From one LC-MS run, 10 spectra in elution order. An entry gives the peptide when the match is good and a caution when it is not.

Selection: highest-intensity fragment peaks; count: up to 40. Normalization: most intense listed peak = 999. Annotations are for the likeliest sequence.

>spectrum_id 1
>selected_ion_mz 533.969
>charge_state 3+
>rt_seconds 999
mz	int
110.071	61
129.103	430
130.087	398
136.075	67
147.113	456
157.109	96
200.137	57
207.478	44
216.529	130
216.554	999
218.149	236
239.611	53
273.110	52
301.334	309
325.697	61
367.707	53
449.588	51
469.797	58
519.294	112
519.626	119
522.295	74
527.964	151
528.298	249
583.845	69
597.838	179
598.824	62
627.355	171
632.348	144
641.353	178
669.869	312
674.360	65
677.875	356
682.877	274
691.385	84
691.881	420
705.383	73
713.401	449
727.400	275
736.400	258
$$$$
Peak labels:
147.113 y1 +K
218.149 y2 +A
325.697 b5^2
597.838 b11^2
641.353 b12^2 +S
691.881 b13^2 +T
727.400 b14^2 +A
129.103 y1-H2O
130.087 y1-NH3
713.401 y14-H2O^2
367.707 b6-NH3^2
632.348 b12-H2O^2
682.877 b13-H2O^2
527.964 prec-H2O^3
528.298 prec-NH3^3
110.071 immonium H
Peptide matches: {"RHLSRTISVSGSTAK": "90%"}
Mods: none
Intensity explained: 52%
Bonds covered: 5 of 14
From protein: DmX-like protein 2 (Dmxl2, Q8BPN8)
Neutral mass: 1598.885 Da
Residues the ladder does not order: R1-R5, T6-G11

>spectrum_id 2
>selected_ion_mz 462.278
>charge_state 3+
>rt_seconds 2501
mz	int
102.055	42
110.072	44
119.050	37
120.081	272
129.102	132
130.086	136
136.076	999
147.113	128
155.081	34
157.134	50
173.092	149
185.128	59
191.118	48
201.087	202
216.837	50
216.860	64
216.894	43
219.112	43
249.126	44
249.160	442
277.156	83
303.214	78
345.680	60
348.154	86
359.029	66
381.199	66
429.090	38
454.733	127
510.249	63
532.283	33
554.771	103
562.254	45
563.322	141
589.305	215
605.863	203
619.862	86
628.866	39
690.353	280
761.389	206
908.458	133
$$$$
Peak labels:
147.113 y1 +K
563.322 b11^2
619.862 b12^2 +L
129.102 y1-H2O
130.086 y1-NH3
Peptide matches: {"RAVLQAARMAGLK": "60%"}
Neutral mass: 1383.812 Da
Further peaks fit a co-eluting peptide: YLAEFATGNDRK, 3+, precursor 462.23. Ions: b2 277.156, y2 303.214, y4 532.283, y5 589.305, y6 690.353, y7 761.389, y8 908.458

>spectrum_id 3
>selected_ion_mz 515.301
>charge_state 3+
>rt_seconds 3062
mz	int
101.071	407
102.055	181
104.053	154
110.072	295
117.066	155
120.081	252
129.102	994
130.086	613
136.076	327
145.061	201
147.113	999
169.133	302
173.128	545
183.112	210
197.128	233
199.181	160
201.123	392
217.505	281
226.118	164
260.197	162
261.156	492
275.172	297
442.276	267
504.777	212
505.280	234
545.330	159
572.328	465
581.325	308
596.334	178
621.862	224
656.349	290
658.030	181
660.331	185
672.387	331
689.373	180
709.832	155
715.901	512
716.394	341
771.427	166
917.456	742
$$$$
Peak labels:
147.113 y1 +K
261.156 y2 +N
572.328 y10^2
621.862 y11^2 +V
672.387 y12^2 +T
715.901 y13^2 +S
201.123 b2 +LS
129.102 y1-H2O
130.086 y1-NH3
183.112 b2-H2O
173.128 a2
101.071 immonium Q
Peptide matches: {"LSTVLVRQVATDNK": "90%"}
Mods: none
Intensity explained: 48%
Bonds covered: 6 of 13
From protein: Rho guanine nucleotide exchange factor 12 (Arhgef12, Q8R4H2)
Neutral mass: 1542.881 Da
Residues the ladder does not order: L5-D12

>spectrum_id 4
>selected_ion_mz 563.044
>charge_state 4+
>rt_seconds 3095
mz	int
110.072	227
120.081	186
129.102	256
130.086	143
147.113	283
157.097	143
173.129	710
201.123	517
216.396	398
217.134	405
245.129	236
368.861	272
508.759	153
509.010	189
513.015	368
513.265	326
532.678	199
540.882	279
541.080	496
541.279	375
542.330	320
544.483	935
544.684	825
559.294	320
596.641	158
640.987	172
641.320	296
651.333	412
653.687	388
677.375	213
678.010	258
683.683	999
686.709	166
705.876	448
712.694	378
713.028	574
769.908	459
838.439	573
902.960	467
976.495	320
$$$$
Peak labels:
147.113 y1 +K
705.876 y11^2
769.908 y12^2 +Q
838.439 y13^2 +H
559.294 y13^3
902.960 y14^2 +E
976.495 y15^2 +F
651.333 y15^3
683.683 y16^3 +P
513.015 y16^4
712.694 y17^3 +S
201.123 b2 +IS
129.102 y1-H2O
130.086 y1-NH3
173.129 a2
217.134 int. PF-CO
245.129 int. PF
110.072 immonium H
120.081 immonium F
513.265 y16^4+i
713.028 y17^3+i
Peptide matches: {"ISPFEHQTYCQRTLREIK": "90%"}
Mods: none
Intensity explained: 58%
Bonds covered: 8 of 17
Neutral mass: 2248.147 Da
Residues the ladder does not order: T8-I17

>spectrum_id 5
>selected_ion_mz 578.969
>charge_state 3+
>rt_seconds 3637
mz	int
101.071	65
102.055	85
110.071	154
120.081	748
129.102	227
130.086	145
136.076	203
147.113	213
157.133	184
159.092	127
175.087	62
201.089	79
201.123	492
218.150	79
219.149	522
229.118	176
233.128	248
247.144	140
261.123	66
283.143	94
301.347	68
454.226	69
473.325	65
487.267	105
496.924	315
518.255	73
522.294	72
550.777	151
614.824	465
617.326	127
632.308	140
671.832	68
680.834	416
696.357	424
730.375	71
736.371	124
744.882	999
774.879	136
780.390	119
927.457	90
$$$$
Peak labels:
147.113 y1 +K
614.824 y10^2
696.357 y11^2 +Y
744.882 y12^2 +P
496.924 y12^3
247.144 b2 +FV
129.102 y1-H2O
130.086 y1-NH3
736.371 y12-NH3^2
219.149 a2
233.128 int. PY-CO
261.123 int. PY
120.081 immonium F
136.076 immonium Y
Peptide matches: {"FVPYSYFSRDVARK": "90%"}
Mods: none
Intensity explained: 59%
Bonds covered: 4 of 13
From protein: Oxysterol-binding protein 1 (Osbp, Q3B7Z2)
Neutral mass: 1733.885 Da
Residues the ladder does not order: F1-V2, S5-R13

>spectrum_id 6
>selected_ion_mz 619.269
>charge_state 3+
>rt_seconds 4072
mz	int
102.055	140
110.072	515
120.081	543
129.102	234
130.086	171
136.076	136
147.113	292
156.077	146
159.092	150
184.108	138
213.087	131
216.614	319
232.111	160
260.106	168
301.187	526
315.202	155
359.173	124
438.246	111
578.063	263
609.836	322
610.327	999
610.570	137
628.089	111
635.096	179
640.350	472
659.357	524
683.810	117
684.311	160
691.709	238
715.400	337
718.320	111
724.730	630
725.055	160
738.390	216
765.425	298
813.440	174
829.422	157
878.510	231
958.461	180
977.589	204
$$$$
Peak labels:
147.113 y1 +K
129.102 y1-H2O
130.086 y1-NH3
718.320 y11-NH3^2
102.055 immonium E
110.072 immonium H
120.081 immonium F
136.076 immonium Y
159.092 immonium W
Peptide matches: {"NCWQNYLDFHRCEK": "60%"}
Neutral mass: 1854.785 Da
Further peaks fit a co-eluting peptide: QMVIDVLHPGK, 2+, precursor 618.84. Ions: b2 260.106, y3 301.187, b3 359.173, y4 438.246, y7 765.425, y8 878.510

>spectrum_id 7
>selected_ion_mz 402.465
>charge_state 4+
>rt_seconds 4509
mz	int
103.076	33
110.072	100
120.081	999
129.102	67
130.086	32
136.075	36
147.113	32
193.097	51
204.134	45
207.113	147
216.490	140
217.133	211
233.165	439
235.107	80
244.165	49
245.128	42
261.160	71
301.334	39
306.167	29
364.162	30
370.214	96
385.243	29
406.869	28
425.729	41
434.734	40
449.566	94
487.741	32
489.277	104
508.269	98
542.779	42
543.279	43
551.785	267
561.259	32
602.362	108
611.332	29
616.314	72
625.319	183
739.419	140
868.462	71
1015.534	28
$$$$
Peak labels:
147.113 y1 +K
204.134 y2 +G
489.277 y4 +RE
602.362 y5 +I
739.419 y6 +H
370.214 y6^2
868.462 y7 +E
434.734 y7^2
1015.534 y8 +F
508.269 y8^2
551.785 y9^2 +S
625.319 y10^2 +F
449.566 y11^3 +P
261.160 b2 +FL
129.102 y1-H2O
130.086 y1-NH3
425.729 y7-H2O^2
542.779 y9-H2O^2
616.314 y10-H2O^2
233.165 a2
207.113 int. FS-CO
217.133 int. PF-CO
235.107 int. FS
245.128 int. PF
110.072 immonium H
120.081 immonium F
543.279 y9-H2O^2+i
Peptide matches: {"FLPFSFEHIREGK": "99%"}
Mods: none
Intensity explained: 87%
Bonds covered: 10 of 12
From protein: V-type proton ATPase 116 kDa subunit a 1 (Atp6v0a1, Q9Z1G4)
Neutral mass: 1605.831 Da
Residues the ladder does not order: F1-L2, R10-E11

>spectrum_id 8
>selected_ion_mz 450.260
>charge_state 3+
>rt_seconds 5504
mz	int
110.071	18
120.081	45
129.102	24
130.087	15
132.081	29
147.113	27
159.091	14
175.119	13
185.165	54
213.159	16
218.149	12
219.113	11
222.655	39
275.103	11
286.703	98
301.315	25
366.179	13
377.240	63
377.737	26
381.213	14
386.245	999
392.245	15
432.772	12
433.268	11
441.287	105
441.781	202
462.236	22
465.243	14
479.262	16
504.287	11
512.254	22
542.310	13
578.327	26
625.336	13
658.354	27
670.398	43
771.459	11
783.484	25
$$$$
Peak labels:
147.113 y1 +K
462.236 y3 +WE
658.354 y5 +PV
504.287 y8^2 +HVI
479.262 b4
578.327 b5 +V
129.102 y1-H2O
130.087 y1-NH3
110.071 immonium H
159.091 immonium W
Peptide matches: {"LDLHVIPVWEK": "90%"}
Mods: none
Intensity explained: 9%
Bonds covered: 6 of 10
Neutral mass: 1347.758 Da
Residues the ladder does not order: L1-L3, P7-V8, W9-E10

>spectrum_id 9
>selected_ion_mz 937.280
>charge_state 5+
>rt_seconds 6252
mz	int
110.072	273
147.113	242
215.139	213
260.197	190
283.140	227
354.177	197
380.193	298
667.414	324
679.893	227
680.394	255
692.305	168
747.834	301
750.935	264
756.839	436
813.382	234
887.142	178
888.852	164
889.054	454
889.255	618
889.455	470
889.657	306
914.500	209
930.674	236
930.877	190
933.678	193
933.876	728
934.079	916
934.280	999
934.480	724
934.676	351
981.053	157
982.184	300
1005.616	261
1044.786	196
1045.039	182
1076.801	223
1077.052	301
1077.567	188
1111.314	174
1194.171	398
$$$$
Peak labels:
147.113 y1 +K
260.197 y2 +I
750.935 y13^2
887.142 y24^3
982.184 y26^3 +WV
888.852 y38^5
380.193 b3 +EIH
756.839 b12^2
813.382 b13^2 +I
747.834 b12-H2O^2
215.139 a2
933.678 prec-H2O^5
933.876 prec-NH3^5
110.072 immonium H
889.054 y38^5+i
889.255 y38^5+2i
889.455 y38^5+3i
934.079 prec-NH3^5+i
934.280 prec-NH3^5+2i
934.480 prec-NH3^5+3i
Peptide matches: {"EIHQFNRDVEDEILWVGERMPLATSTDHGHNLQTVQLLIK": "60%"}
Neutral mass: 4681.364 Da

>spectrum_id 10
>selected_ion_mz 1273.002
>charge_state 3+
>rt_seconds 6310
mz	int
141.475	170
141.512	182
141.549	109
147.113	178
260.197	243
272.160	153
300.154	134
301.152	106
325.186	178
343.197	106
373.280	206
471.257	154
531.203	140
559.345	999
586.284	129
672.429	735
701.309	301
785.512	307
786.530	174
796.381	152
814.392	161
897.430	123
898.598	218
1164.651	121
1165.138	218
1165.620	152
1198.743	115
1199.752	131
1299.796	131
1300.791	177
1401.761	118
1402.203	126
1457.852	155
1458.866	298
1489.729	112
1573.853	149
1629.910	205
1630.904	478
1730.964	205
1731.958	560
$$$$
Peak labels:
147.113 y1 +K
260.197 y2 +L
373.280 y3 +I
559.345 y5 +GE
672.429 y6 +I
1489.729 b14
272.160 int. ISA
300.154 int. ADI
Peptide matches: {"ALRTDYNASVSVPDSSGPERILSISADIETIGEILK": "60%"}
Neutral mass: 3815.984 Da

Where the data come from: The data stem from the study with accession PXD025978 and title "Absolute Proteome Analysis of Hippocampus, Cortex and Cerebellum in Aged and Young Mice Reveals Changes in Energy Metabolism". Source species: Mus musculus. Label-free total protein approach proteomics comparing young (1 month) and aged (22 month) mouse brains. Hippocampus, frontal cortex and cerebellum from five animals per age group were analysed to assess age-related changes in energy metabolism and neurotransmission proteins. Conditions of this sample: strain: C57BL/10J; extract: SDS lysate, MED FASP LysC and trypsin digest. The sample was digested using trypsin. Spectra were recorded on Q Exactive HF using HCD fragmentation.